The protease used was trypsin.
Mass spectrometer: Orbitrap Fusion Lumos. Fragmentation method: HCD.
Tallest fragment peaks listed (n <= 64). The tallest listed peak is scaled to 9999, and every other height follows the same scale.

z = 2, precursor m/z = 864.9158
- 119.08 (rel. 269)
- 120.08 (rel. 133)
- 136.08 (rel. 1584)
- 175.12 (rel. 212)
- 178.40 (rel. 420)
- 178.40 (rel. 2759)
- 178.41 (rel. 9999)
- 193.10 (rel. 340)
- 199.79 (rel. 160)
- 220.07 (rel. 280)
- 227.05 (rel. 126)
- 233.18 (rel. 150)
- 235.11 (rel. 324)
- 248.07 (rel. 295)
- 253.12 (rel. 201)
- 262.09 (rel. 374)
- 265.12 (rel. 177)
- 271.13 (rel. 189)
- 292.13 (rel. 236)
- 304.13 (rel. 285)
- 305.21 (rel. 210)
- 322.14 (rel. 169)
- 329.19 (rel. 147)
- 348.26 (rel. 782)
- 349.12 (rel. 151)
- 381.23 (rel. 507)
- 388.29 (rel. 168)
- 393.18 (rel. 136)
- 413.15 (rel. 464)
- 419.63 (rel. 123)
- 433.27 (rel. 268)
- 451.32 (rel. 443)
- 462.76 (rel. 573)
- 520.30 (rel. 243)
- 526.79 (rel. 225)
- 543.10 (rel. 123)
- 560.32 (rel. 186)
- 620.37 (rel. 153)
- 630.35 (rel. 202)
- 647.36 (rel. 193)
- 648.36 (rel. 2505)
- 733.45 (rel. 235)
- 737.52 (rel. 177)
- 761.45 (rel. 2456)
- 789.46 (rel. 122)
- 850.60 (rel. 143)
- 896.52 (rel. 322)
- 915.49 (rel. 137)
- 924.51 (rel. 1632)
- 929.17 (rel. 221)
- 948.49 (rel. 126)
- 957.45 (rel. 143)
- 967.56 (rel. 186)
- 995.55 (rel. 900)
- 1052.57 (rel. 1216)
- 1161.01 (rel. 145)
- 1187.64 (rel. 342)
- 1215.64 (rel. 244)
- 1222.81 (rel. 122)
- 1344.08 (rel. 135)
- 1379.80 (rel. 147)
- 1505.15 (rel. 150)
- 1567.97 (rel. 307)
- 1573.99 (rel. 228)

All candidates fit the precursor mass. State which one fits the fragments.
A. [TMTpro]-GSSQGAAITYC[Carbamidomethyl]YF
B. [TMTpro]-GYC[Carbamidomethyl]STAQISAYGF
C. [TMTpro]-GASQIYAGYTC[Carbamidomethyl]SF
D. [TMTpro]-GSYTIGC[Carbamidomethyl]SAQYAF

[TMTpro]-GASQIYAGYTC[Carbamidomethyl]SF, candidate C. The b and y ion matches total 0 for A, 1 for B, 10 for C and 0 for D.

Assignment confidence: almost certain, 99%
Assignments: y(2) at 253.12, y(3) at 413.15, b(2) at 433.27, b(3) at 520.30, b(4) at 648.36, b(5) at 761.45, b(6) at 924.51, b(7) at 995.55, b(8) at 1052.57, b(9) at 1215.64, y(2)-H2O at 235.11, b(4)-H2O at 630.35, a(4) at 620.37, a(5) at 733.45, a(6) at 896.52, a(7) at 967.56, a(9) at 1187.64, int YAG at 292.13, int GYT-H2O at 304.13, int GYT at 322.14, int TC[Carbamidomethyl]S at 349.12, int AGYT at 393.18, F immonium at 120.08, Y immonium at 136.08, cleaved tag at 305.21